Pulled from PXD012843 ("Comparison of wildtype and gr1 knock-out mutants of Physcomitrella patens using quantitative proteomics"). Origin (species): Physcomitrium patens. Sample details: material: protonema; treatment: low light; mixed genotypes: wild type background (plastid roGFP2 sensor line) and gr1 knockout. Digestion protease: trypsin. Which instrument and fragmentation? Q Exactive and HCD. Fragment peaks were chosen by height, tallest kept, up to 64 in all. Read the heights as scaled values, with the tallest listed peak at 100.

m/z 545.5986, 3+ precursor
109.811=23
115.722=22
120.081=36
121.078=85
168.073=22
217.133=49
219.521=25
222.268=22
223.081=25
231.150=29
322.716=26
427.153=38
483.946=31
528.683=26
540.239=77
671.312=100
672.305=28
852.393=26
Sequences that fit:
1. DSSHIPDVIGFEYR (tentative, 60%)
2. none of these (tentative, 40%)
Observed mass: 1633.774 Da
Interpreted peaks: 120.081 (imm. F), 427.153 (b4), 540.239 (b5), 671.312 (y5)